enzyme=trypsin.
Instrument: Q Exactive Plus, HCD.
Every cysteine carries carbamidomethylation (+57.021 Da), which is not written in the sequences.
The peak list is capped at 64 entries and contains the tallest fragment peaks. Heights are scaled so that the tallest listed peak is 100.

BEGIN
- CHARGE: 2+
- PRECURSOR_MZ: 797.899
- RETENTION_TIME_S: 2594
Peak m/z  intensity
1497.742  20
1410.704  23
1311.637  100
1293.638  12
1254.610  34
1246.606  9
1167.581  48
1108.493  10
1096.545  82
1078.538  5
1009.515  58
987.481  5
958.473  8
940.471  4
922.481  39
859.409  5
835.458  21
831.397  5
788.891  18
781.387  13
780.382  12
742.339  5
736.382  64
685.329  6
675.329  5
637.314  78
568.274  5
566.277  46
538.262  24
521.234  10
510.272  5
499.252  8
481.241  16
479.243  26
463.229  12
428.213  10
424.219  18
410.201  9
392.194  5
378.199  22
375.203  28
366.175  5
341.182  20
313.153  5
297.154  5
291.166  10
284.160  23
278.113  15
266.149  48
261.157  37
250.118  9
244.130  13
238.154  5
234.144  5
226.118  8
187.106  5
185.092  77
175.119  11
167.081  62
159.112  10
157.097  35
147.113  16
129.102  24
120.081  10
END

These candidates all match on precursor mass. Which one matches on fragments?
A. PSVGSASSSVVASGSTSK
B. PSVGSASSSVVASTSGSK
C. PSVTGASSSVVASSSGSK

B
The number of matched b and y ions is 22 for A, 24 for B and 9 for C.

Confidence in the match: firm, 99%
Fragment assignments:
* 1311.64 = y15
* 1096.55 = y12
* 637.31 = y7
* 185.09 = b2
* 736.38 = y8
* 167.08 = b2-H2O
* 1009.52 = y11
* 1167.58 = y13
* 266.15 = b3-H2O
* 566.28 = y6
* 922.48 = y10
* 157.10 = a2
* 1254.61 = y14
* 479.24 = y5
* 129.10 = y1-H2O
* 284.16 = b3
* 1410.70 = y16
* 378.20 = y4
* 835.46 = y9
* 1497.74 = y17
* 341.18 = b4
* 788.89 = parent-H2O 2+
* 147.11 = y1
* 481.24 = b6-H2O
* 244.13 = SVG internal
* 291.17 = y3
* 428.21 = b5
* 159.11 = SV-CO internal
* 410.20 = b5-H2O
* 958.47 = b11
* 499.25 = b6
* 226.12 = SVG-H2O internal
* 568.27 = b7-H2O
* 1078.54 = y12-H2O
* 859.41 = b10
* 234.14 = y2
* 742.34 = b9-H2O
* 187.11 = SV internal
* 940.47 = b11-H2O